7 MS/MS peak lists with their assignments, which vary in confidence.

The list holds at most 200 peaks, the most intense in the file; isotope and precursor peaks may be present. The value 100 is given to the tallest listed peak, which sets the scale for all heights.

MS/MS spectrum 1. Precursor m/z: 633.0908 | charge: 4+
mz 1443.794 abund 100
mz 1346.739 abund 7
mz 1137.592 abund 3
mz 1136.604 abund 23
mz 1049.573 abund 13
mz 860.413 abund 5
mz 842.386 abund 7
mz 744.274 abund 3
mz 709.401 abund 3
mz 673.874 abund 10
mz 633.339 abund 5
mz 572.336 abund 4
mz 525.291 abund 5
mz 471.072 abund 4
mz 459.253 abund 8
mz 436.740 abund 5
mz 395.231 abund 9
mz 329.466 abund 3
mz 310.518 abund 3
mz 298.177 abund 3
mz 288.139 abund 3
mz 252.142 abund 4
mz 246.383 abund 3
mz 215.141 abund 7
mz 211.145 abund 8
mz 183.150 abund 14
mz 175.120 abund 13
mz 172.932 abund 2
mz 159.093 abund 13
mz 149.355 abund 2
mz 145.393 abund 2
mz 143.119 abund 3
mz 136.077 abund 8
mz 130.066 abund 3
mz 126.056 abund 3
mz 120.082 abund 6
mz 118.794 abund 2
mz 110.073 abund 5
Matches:
1. LTGDWTWLIPPISPAATHIFHR [0.90]
Modified residues: none | Calculated mass: 2528.3328 Da | Share of listed intensity explained: 82% | Residues the ladder does not order: L1-T2, G3-W7, P11-I12, P14-T17, F20-H21
Ions assigned:
imm H	110.073
imm F	120.082
imm W	159.093
y1+	175.120
int IP-CO	183.150
int IP	211.145
b2+	215.141
int WT	288.139
int PIS	298.177
int PPIS	395.231
y3+	459.253
y9++	525.291
y4+	572.336
y12++	673.874
y5+	709.401
b7-H2O+	842.386
b7+	860.413
y9+	1049.573
y10+	1136.604
y12+	1346.739
y13+	1443.794

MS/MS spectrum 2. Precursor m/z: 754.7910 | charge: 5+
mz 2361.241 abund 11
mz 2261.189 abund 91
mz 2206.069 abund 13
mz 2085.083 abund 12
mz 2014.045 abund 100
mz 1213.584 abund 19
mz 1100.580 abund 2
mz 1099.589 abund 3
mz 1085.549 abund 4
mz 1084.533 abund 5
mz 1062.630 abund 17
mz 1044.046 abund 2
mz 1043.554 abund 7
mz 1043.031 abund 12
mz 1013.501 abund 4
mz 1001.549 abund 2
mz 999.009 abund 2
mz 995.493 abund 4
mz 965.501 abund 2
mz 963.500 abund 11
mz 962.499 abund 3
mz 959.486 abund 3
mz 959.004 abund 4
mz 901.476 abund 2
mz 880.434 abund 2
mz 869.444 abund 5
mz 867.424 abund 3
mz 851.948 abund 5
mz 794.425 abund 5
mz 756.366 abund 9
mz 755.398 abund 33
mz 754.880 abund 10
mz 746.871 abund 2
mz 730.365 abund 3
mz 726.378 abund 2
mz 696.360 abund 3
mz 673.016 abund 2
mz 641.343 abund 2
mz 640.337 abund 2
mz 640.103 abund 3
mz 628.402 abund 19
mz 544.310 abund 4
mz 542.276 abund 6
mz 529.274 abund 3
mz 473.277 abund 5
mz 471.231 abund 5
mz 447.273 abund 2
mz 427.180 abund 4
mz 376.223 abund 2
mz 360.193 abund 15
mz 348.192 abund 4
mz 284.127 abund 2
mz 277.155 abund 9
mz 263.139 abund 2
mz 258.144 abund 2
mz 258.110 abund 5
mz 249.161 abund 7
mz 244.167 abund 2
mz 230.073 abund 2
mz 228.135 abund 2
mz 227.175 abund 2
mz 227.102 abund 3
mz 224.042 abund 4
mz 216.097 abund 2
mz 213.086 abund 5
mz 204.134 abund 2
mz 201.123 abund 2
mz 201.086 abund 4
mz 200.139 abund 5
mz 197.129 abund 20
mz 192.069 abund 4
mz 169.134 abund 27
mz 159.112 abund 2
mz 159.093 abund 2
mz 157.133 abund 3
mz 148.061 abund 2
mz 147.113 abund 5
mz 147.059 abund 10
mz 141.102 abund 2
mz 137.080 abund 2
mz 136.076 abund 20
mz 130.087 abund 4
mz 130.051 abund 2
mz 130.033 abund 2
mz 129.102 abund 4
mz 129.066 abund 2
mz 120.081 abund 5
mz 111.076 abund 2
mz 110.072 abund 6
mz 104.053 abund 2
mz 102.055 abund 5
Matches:
1. SVFHAVDLSGAEPVYLAPDVDSAMHVPTHVPLGTIK [0.99]
Modified residues: none | Calculated mass: 3768.9185 Da | Share of listed intensity explained: 62% | Residues the ladder does not order: S1-H4, D7-L8, S9-G10, P13-V14, S22-V26, P27-V30, P31-I35
Ions assigned:
imm E	102.055
imm M	104.053
imm H	110.072
imm F	120.081
int GA	129.066
y1-H2O+	129.102
y1-NH3+	130.087
imm Y	136.076
imm Y 13C	137.080
y1+	147.113
a2+	159.112
int PV-CO	169.134
int PV	197.129
int AE	201.086
y4-NH3++	201.123
int PD	213.086
int SGA	216.097
int EP	227.102
int YL-CO	249.161
int GAE	258.110
int LSG	258.144
int VY	263.139
int YL	277.155
int YLA	348.192
int PVY	360.193
int VYL	376.223
int PDVD	427.180
int HVPL	447.273
b4+	471.231
int PVYL	473.277
b5+	542.276
int PVYLA	544.310
y6+	628.402
b6+	641.343
b14-H2O++	696.360
y15++	794.425
y16++	851.948
b8+	869.444
y17++	901.476
y18++	959.004
b10-H2O+	995.493
y19-NH3++	999.009
b10+	1013.501
y20++	1043.031
y10+	1062.630
b11+	1084.533
y21++	1099.589
b12+	1213.584
y19+	2014.045
y20+	2085.083
y22+	2361.241

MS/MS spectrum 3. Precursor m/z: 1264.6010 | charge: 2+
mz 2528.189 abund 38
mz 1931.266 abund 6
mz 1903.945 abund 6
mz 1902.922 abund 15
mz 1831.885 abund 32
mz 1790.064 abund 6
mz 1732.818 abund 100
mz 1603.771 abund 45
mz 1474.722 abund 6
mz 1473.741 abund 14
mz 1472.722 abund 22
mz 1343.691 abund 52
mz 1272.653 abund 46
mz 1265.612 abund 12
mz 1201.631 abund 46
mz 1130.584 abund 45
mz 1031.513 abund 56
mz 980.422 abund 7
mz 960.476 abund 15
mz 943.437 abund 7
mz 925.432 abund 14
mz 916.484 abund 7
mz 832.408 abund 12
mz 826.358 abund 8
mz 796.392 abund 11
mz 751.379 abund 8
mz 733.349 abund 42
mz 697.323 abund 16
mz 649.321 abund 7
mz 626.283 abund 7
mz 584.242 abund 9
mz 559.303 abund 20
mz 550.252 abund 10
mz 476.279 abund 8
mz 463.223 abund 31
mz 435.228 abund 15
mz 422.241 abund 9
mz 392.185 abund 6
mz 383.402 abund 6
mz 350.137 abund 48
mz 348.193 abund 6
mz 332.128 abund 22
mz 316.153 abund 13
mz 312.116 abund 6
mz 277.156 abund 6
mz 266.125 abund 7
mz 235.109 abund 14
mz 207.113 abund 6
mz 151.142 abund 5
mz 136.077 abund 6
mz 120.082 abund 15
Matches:
1. FSDLYAVEMEAAAVAQVC[+71.0371]HQFK [0.90]
Ions assigned:
imm F	120.082
imm Y	136.077
a2+	207.113
b2+	235.109
int HQ	266.125
y2-NH3+	277.156
int C[+71.0371]H	312.116
int SDL	316.153
b3-H2O+	332.128
int LYA	348.193
b3+	350.137
int DLY	392.185
y3+	422.241
a4+	435.228
b4+	463.223
y4+	559.303
b5+	626.283
b6+	697.323
y5+	733.349
b7+	796.392
y6+	832.408
b8+	925.432
y7-NH3+	943.437
y7+	960.476
y8+	1031.513
y9+	1130.584
y10+	1201.631
y11+	1272.653
y12+	1343.691
y13+	1472.722
y14+	1603.771
y15+	1732.818
y16+	1831.885
y17+	1902.922
prec+	2528.189

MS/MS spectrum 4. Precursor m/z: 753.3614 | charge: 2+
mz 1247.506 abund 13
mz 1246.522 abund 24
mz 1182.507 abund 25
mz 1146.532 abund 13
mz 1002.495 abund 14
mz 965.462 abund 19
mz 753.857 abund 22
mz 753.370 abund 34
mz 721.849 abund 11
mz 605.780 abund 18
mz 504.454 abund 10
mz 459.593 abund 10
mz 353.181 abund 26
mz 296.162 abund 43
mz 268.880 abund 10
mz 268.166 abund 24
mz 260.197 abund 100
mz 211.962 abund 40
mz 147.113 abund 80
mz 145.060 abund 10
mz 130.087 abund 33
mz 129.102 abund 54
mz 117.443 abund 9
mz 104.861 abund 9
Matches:
1. [-17.0265]-QAIGSTDAM[+15.9949]KEDLK [0.90]
Modified residues: cyclisation to pyroglutamate on the N-terminus and oxidation on M9 | Calculated mass: 1504.7079 Da | Share of listed intensity explained: 66% | Residues the ladder does not order: Q1-I3, S5-T6, D7-D12
Ions assigned:
y1-H2O+	129.102
y1-NH3+	130.087
int GS	145.060
y1+	147.113
y2+	260.197
a3+	268.166
b3+	296.162
b4+	353.181
y11++	605.780
y8+	965.462
b12+	1246.522

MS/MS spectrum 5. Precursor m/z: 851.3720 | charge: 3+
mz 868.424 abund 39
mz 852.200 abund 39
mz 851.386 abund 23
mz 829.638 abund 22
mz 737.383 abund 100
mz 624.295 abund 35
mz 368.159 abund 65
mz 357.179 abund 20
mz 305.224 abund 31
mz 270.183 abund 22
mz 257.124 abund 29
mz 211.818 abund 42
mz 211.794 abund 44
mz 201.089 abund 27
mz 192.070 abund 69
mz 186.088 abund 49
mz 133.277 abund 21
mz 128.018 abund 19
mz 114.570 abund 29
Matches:
1. EAGQMAEHNSGQSEDLMLENYAK [0.60]
Ions assigned:
int GQ	186.088
b2+	201.089
int AGQ	257.124
int LEN	357.179
b4-H2O+	368.159
y5+	624.295
y6+	737.383
y7+	868.424

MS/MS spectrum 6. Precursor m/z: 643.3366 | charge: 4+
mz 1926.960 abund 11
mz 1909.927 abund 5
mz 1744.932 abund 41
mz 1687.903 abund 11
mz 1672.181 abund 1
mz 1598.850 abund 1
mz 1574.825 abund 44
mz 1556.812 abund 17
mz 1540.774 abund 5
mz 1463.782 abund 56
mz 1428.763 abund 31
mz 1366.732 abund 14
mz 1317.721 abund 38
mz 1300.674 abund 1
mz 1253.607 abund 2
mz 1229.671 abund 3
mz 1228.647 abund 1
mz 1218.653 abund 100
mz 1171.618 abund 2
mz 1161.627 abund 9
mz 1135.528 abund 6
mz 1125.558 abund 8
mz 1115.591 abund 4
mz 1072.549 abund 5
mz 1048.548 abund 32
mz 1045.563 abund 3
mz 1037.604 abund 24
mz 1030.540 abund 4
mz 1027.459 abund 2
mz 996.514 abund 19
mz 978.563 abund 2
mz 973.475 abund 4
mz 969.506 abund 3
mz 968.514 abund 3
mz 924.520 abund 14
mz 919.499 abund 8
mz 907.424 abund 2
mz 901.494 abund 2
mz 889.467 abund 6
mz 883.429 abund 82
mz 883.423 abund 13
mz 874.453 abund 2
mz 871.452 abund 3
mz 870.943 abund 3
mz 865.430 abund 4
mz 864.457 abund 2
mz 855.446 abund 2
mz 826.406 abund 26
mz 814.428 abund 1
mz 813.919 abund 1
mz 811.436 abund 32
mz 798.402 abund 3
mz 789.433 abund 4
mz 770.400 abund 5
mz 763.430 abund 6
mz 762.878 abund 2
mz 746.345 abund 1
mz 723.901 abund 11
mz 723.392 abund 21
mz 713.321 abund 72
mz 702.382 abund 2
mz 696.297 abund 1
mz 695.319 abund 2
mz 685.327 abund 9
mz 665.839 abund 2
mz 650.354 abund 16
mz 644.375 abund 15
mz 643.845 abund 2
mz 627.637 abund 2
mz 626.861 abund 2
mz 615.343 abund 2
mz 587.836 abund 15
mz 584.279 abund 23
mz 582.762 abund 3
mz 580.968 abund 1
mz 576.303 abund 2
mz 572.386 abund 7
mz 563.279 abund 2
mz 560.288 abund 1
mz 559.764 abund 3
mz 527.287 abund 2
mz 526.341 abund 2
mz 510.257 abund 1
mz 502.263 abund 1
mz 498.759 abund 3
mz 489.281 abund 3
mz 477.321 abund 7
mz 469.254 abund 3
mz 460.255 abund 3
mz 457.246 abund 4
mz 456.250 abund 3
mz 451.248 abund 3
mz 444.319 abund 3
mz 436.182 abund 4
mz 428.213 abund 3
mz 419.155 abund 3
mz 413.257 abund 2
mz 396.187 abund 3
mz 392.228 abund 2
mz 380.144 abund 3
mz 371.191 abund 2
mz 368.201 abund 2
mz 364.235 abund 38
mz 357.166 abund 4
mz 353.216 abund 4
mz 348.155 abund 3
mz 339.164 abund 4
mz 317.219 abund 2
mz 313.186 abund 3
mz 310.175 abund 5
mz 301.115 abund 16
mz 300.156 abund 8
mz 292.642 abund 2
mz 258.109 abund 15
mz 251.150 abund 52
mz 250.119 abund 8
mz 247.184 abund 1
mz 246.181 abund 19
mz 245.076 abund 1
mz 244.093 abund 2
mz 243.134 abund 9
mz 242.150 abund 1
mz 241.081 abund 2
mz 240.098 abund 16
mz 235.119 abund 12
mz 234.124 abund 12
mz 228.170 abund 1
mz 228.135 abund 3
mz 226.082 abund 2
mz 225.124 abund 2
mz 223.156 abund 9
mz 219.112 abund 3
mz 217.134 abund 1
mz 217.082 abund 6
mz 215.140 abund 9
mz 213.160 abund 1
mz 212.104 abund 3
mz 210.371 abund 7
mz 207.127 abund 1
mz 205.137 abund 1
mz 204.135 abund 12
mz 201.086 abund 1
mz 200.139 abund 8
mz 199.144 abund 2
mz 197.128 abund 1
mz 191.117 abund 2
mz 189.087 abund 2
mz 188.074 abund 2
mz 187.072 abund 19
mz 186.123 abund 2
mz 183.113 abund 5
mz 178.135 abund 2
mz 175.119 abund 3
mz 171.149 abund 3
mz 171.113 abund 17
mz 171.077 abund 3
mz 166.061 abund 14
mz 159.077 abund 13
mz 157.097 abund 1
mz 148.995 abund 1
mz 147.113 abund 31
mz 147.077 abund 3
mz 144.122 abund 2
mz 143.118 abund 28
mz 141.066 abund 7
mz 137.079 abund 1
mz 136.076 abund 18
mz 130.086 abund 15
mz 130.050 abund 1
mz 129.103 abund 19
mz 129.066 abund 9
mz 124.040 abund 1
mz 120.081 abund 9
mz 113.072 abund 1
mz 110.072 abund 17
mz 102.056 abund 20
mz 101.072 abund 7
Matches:
1. RPNTDELGLEQVGIEMTDRGIVK [0.99]
Modified residues: none | Calculated mass: 2569.3170 Da | Share of listed intensity explained: 57% | Residues the ladder does not order: R1-N3, M16-D18, R19-I21
Ions assigned:
imm Q	101.072
imm E	102.056
y1-H2O+	129.103
y1-NH3+	130.086
int LG-CO	143.118
int LG-CO 13C	144.122
y1+	147.113
int VG	157.097
int LG	171.113
int TD-CO	189.087
int QV-CO	200.139
int PN	212.104
int IV	213.160
int EL-CO	215.140
int TD	217.082
int EL-H2O	225.124
int QV	228.135
y2-H2O+	228.170
int EQ-H2O	240.098
int EL	243.134
int DE	245.076
y2+	246.181
y2+ 13C	247.184
int EQ	258.109
b5++	292.642
int ELG	300.156
b6-H2O++	348.155
b6++	357.166
b3+	368.201
int LEQ	371.191
int GLEQ	428.213
y8++	460.255
b4+	469.254
b9++	498.759
b10++	563.279
y5+	572.386
b5+	584.279
y12-H2O++	650.354
a6+	685.327
b6-H2O+	695.319
b6-NH3+	696.297
b6+	713.321
y13++	723.392
b7+	826.406
y16-NH3++	864.457
b16-NH3++	883.423
b8+	883.429
y8-H2O+	901.494
y8+	919.499
a9+	968.514
b9+	996.514
y9-H2O+	1030.540
y9+	1048.548
b10+	1125.558
y10+	1161.627
y11+	1218.653
b11+	1253.607
y12+	1317.721
y13-NH3+	1428.763
y14-H2O+	1556.812
y14+	1574.825
y15+	1687.903
y16+	1744.932

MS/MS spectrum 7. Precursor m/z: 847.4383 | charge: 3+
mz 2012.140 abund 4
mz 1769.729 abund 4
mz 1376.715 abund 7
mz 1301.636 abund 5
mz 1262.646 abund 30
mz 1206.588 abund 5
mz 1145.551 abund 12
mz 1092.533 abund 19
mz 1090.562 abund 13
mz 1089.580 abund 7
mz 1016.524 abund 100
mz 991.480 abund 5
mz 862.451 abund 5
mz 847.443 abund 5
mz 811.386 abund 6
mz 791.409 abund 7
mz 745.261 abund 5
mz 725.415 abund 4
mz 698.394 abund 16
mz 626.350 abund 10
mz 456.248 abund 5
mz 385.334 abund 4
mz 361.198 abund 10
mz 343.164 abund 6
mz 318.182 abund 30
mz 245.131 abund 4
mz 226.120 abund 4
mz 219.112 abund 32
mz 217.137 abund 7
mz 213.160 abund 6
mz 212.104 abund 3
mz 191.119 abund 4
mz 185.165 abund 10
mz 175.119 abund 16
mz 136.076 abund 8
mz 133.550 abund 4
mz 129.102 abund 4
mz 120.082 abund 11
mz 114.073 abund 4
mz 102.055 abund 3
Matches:
1. VLDGAVAVLDAQSGVEPQTETVWR [0.90]
Modified residues: none | Calculated mass: 2539.2918 Da | Share of listed intensity explained: 46% | Residues the ladder does not order: V1-L2, D3-A5, V6-A7, L9-S13, G14-V15, P17-Q18, T19-V22
Ions assigned:
imm E	102.055
y1+	175.119
a2+	185.165
b2+	213.160
int PQ	226.120
int DGAV	343.164
y2+	361.198
b5+	456.248
b7+	626.350
b8+	725.415
y6+	791.409
prec+++	847.443
y8+	1016.524
y9+	1145.551
y11+	1301.636

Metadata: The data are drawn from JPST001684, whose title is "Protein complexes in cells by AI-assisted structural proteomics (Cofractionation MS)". The sample comes from Bacillus subtilis subsp. subtilis str. 168. Enzyme: trypsin. Instrument used: Q Exactive.